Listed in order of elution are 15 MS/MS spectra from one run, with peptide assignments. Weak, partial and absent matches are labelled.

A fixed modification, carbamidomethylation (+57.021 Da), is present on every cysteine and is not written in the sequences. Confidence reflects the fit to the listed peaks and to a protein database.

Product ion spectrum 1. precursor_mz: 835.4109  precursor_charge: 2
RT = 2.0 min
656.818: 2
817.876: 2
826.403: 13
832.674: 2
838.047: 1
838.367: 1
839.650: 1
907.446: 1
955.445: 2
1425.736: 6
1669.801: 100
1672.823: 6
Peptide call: EDGNKPGKEDGNKPGK - 0.60
Ions assigned: y14 at 1425.736, b8 at 826.403, b9 at 955.445

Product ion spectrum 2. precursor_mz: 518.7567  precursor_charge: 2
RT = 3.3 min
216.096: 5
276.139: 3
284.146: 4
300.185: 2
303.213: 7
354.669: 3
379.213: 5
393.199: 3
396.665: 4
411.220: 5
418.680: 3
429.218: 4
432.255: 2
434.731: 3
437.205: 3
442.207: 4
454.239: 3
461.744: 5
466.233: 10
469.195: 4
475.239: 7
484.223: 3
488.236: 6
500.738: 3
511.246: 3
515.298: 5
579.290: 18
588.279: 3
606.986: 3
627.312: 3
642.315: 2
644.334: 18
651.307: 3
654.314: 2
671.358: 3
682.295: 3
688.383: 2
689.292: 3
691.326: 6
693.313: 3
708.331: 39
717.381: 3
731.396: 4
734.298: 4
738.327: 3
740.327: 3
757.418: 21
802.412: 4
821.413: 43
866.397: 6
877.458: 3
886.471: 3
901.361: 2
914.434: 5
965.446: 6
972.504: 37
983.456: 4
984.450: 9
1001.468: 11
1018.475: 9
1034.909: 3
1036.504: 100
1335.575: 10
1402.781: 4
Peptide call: SQLEM(+15.99)EKR - 0.99
Bonds covered: 6 of 7 | Taxon: Mus musculus
Ions assigned: y2 at 303.213, y3 at 432.255, y4 at 579.290, y5 at 708.331, y5++ at 354.669, y6 at 821.413, y7++ at 475.239, b2 at 216.096, b6 at 734.298, y5-CH4SO at 644.334, y6-CH4SO at 757.418, y7-H2O++ at 466.233, prec at 1036.504

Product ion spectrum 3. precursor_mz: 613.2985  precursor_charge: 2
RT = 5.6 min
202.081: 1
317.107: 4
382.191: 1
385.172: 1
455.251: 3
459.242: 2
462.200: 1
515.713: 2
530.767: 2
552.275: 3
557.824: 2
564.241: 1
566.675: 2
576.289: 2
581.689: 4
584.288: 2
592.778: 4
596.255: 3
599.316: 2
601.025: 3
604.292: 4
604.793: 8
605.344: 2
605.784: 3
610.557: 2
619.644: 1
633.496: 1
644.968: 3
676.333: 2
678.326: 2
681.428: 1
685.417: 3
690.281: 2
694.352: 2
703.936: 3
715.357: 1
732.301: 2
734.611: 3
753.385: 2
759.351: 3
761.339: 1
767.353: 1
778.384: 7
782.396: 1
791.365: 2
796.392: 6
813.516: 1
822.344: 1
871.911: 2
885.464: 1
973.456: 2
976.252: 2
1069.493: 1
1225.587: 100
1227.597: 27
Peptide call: NSDISQSYRR - 0.90
Bonds covered: 3 of 9 | Taxon: Mus musculus
Ions assigned: y6 at 796.392, y7++ at 455.251, b2 at 202.081, b3 at 317.107, y6-H2O at 778.384, prec-H2O++ at 604.292, prec-NH3++ at 604.793, prec at 1225.587

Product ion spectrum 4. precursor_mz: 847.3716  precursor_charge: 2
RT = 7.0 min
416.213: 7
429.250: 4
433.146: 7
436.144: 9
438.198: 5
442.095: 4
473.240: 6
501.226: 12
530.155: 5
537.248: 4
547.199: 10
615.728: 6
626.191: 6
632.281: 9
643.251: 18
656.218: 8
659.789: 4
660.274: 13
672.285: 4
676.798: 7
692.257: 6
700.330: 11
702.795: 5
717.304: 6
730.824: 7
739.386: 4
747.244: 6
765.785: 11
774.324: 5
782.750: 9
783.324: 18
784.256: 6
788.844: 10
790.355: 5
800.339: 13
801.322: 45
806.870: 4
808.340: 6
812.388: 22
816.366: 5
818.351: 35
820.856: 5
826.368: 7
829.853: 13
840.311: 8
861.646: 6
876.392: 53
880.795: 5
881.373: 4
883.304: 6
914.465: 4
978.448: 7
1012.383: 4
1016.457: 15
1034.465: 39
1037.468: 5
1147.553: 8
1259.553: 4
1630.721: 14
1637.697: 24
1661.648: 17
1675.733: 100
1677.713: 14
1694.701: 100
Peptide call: TDTDNLGTPQNTGGM(+15.99)R - 0.90
Bonds covered: 5 of 15 | Taxon: Mus musculus
Ions assigned: y5 at 537.248, y8 at 876.392, y10 at 1034.465, y11 at 1147.553, b5 at 547.199, b6 at 660.274, b7 at 717.304, b8 at 818.351, y10-H2O at 1016.457, y14-NH3++ at 730.824, b6-NH3 at 643.251, b8-H2O at 800.339, b8-NH3 at 801.322, a8 at 790.355

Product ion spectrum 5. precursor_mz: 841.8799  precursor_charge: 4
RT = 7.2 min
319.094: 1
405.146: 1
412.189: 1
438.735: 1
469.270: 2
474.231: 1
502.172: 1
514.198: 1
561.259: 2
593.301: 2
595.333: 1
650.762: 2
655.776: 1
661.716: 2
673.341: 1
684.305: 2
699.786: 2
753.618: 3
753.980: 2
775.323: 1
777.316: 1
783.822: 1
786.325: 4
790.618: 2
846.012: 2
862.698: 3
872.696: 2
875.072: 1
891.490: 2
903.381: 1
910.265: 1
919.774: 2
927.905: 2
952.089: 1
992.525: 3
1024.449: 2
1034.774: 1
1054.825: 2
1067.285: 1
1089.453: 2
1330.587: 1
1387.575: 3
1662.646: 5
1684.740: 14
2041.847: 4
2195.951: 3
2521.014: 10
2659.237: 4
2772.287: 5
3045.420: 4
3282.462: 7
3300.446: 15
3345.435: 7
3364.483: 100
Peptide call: (+42.01)-M(+15.99)ENCLGDSRHEAEKPETSENTETSGKIEK - 0.60
Ions assigned: y8 at 891.490, y9 at 992.525, y16+++ at 593.301, y24 at 2659.237, y25 at 2772.287, b2 at 319.094, b24-NH3++ at 1387.575, a3 at 405.146, prec at 3364.483

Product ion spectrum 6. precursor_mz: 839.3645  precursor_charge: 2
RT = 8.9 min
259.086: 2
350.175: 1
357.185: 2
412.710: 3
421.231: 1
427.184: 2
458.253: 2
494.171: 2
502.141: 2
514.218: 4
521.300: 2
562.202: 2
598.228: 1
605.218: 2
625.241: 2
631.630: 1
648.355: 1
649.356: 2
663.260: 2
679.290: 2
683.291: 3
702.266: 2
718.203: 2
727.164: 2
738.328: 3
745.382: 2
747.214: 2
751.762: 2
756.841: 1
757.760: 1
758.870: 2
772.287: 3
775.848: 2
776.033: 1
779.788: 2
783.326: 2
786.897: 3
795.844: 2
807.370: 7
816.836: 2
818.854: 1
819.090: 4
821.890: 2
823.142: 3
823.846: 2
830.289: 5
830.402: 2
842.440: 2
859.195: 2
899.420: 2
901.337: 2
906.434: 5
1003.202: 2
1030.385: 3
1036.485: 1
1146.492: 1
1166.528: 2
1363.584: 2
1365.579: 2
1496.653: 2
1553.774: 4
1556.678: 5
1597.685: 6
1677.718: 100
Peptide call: SPEAEEEEEQVM(+15.99)VR - 0.90
Bonds covered: 6 of 13 | Taxon: Mus musculus
Ions assigned: y3 at 421.231, y5 at 648.355, y7 at 906.434, y13++ at 795.844, b5 at 514.218, b7 at 772.287, b8 at 901.337, b9 at 1030.385, y7-CH4SO at 842.440, y9-H2O at 1146.492, y12-H2O++ at 738.328, b6-H2O at 625.241, prec-CH4SO++ at 807.370, prec at 1677.718

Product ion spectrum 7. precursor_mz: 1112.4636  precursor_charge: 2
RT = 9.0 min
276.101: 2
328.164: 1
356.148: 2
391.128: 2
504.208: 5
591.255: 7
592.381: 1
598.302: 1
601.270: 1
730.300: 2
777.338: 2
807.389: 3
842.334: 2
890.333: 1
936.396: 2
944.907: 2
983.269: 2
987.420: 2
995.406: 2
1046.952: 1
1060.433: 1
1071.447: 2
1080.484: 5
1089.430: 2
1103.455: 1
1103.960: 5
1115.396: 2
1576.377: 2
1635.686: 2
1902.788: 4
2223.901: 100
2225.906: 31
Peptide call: M(+15.99)QDIPEETESRDGEPTASES - 0.99
Bonds covered: 10 of 19 | Taxon: Mus musculus
Ions assigned: y6 at 591.255, y8 at 777.338, b2 at 276.101, b3 at 391.128, b4 at 504.208, b5 at 601.270, b6 at 730.300, b9 at 1089.430, b17 at 1902.788, b18++ at 995.406, b7-NH3 at 842.334, b9-H2O at 1071.447, prec-H2O++ at 1103.455, prec-NH3++ at 1103.960, prec at 2223.901

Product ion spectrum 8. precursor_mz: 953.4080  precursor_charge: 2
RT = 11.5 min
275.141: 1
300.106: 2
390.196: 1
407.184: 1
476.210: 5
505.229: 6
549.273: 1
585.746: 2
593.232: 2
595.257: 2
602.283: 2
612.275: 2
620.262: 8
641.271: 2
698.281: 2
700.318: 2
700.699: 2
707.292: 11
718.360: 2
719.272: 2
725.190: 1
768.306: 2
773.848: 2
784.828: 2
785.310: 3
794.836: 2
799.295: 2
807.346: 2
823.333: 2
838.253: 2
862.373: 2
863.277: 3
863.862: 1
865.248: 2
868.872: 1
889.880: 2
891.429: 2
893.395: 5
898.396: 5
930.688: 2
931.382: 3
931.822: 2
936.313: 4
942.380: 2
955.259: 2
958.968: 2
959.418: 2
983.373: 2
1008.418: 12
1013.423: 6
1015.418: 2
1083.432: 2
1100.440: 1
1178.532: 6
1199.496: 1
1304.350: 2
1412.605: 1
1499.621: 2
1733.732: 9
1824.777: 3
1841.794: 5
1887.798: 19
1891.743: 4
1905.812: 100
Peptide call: ATFSSM(+15.99)SGLDSVSDSGEGR - 0.99
Bonds covered: 12 of 18 | Taxon: Mus musculus
Ions assigned: y5 at 505.229, y6 at 620.262, y7 at 707.292, y9 at 893.395, y10 at 1008.418, y12 at 1178.532, y14 at 1412.605, y15 at 1499.621, y17 at 1733.732, b6 at 641.271, b8 at 785.310, b9 at 898.396, b10 at 1013.423, b11 at 1100.440, y14-NH3++ at 698.281, y16-H2O++ at 784.828, b5-H2O at 476.210, prec at 1905.812

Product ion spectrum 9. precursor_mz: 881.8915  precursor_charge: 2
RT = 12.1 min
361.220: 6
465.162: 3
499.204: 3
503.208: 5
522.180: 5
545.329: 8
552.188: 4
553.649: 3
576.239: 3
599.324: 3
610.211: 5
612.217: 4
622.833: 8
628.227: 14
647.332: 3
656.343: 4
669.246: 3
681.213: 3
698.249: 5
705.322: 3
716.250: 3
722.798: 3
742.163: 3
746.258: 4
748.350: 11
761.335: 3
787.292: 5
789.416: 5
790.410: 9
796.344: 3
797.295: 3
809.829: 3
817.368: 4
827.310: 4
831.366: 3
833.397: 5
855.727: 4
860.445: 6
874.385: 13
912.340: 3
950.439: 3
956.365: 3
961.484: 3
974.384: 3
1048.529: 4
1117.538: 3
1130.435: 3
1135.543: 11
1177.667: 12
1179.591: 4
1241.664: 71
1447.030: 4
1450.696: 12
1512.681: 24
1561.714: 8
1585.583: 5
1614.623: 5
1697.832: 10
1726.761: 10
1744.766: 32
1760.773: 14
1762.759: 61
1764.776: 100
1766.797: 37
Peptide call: SYM(+15.99)TESSTAEDALSVR - 0.90
Bonds covered: 7 of 15 | Taxon: Mus musculus
Ions assigned: y3 at 361.220, y7 at 789.416, y8 at 860.445, y9 at 961.484, y10 at 1048.529, y11 at 1135.543, y14 at 1512.681, b5 at 628.227, b9 at 974.384, y11-H2O at 1117.538, b5-H2O at 610.211, b9-H2O at 956.365

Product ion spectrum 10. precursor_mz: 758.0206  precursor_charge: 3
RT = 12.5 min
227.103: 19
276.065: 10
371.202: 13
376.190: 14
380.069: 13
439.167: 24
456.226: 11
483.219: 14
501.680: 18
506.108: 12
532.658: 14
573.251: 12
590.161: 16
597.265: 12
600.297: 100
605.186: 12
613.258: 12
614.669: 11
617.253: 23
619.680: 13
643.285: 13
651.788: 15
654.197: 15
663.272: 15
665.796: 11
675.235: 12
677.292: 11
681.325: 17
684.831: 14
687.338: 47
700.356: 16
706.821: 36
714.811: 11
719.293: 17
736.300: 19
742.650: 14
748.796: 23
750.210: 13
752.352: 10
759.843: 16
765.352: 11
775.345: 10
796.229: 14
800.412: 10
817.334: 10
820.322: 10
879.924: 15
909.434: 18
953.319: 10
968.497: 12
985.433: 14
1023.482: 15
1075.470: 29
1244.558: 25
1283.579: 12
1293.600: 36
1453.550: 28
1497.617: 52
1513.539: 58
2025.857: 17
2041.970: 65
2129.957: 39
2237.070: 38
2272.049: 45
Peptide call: (+42.01)-TSPEGAQNKEIDCLSPEAQR - 0.90
Bonds covered: 7 of 19 | Taxon: Mus musculus
Ions assigned: y5 at 600.297, y6 at 687.338, y7 at 800.412, y9 at 1075.470, y15++ at 879.924, y18 at 2041.970, b18++ at 985.433, prec-NH3+++ at 752.352

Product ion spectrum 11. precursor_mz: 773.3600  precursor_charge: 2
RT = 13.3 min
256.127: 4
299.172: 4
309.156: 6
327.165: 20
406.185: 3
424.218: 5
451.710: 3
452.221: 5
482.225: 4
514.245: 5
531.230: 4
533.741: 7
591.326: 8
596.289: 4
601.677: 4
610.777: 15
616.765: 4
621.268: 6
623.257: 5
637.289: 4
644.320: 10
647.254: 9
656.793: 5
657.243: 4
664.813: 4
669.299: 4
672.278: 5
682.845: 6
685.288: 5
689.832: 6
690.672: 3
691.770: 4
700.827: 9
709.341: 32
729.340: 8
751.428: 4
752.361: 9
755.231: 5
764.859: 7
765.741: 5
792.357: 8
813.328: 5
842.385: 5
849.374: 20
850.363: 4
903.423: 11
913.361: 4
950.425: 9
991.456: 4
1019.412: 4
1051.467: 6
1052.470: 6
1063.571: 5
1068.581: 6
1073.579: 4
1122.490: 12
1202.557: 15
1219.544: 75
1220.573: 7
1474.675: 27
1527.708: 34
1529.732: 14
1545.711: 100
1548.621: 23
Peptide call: AGPTPATTGFYDYGK - 0.99
Bonds covered: 9 of 14 | Taxon: Mus musculus
Ions assigned: y4 at 482.225, y6 at 792.357, y7 at 849.374, y8 at 950.425, y9 at 1051.467, y10 at 1122.490, y11 at 1219.544, y13++ at 709.341, y14 at 1474.675, b4 at 327.165, b5 at 424.218, y11-NH3 at 1202.557, y13-NH3++ at 700.827, y14-NH3++ at 729.340, b4-H2O at 309.156, a4 at 299.172, prec-NH3++ at 764.859, prec at 1545.711, internal-GPT at 256.127, y9 isotope at 1052.470

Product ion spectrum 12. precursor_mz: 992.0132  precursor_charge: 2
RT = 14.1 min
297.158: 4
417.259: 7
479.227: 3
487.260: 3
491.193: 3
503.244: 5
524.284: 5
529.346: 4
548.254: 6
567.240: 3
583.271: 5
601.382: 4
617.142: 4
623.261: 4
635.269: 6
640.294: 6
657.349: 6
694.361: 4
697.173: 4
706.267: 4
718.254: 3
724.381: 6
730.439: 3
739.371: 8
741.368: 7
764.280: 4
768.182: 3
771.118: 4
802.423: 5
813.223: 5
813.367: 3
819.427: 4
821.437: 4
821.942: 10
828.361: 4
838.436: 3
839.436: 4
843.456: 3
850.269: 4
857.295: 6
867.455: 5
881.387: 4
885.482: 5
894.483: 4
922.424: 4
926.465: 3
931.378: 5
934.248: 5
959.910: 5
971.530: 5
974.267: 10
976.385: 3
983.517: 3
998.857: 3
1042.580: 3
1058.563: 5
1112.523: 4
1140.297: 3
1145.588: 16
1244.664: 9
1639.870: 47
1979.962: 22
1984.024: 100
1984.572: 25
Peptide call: GSAQPQAVVSSQNEALLGAR - 0.90
Bonds covered: 8 of 19 | Taxon: Mus musculus
Ions assigned: y5 at 529.346, y8 at 843.456, y9 at 971.530, y10 at 1058.563, y11 at 1145.588, y12 at 1244.664, y16 at 1639.870, b7 at 640.294, b8 at 739.371, b9 at 838.436, prec-NH3++ at 983.517

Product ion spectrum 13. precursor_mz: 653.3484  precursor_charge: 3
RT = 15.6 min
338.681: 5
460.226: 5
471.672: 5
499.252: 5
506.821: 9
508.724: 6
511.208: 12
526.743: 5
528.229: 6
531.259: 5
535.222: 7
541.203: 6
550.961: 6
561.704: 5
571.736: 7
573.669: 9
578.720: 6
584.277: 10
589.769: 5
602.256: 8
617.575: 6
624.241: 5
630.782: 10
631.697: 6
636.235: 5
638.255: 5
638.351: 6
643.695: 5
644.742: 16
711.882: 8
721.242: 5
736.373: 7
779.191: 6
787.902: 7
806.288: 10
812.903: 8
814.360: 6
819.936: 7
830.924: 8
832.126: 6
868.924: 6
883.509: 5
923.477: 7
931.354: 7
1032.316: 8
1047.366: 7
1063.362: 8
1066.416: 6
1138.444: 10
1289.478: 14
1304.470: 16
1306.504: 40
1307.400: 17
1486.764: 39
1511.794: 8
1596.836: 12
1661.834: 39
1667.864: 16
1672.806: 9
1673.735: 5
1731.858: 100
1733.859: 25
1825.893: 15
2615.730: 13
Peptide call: IIASSPDM(+15.99)DLPTVSALRR - 0.60
Ions assigned: y9++ at 506.821, y13 at 1486.764, y15++ at 830.924, y16 at 1731.858, y15-CH4SO at 1596.836, y16-CH4SO at 1667.864

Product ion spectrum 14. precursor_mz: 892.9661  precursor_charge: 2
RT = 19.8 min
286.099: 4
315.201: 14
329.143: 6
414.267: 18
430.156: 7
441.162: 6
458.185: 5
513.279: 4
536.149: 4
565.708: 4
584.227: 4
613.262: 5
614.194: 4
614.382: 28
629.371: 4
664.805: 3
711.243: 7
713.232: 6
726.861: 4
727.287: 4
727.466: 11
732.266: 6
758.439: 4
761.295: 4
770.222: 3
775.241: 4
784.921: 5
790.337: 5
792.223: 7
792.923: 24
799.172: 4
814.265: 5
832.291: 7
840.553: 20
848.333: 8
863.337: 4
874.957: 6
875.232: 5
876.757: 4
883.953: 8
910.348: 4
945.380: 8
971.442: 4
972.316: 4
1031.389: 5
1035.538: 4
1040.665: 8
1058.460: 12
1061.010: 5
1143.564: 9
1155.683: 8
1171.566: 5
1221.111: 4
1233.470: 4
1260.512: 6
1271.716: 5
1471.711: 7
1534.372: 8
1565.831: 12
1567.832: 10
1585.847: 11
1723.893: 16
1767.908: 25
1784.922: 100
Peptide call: AEQEGDDSLLITVVPAK - 0.99
Bonds covered: 11 of 16 | Taxon: Mus musculus
Ions assigned: y3 at 315.201, y4 at 414.267, y6 at 614.382, y7 at 727.466, y8 at 840.553, y10 at 1040.665, y11 at 1155.683, y15++ at 792.923, b3 at 329.143, b4 at 458.185, b8 at 832.291, b9 at 945.380, b10 at 1058.460, y15-NH3 at 1567.832, b4-NH3 at 441.162, prec-H2O++ at 883.953, prec at 1784.922, internal-QEGD at 430.156

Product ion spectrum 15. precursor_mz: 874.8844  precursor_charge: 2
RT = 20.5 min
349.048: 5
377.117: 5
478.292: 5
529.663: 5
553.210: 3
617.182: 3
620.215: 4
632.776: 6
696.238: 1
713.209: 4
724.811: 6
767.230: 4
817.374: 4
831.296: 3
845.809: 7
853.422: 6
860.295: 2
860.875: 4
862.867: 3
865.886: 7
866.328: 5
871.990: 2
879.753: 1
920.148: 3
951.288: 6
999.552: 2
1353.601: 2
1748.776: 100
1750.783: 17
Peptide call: no peptide assigned

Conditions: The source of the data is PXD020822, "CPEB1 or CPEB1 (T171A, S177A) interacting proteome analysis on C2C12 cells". organism=Mus musculus. Conditions of this sample: strain: C2C12; material: myoblast cells; treatment: mVenus antibody immunoprecipitation; time: 48 hours after transfection; medium: DMEM with 10% fetal bovine serum. Proteins were proteolysed with trypsin. Recorded on timsTOF Pro.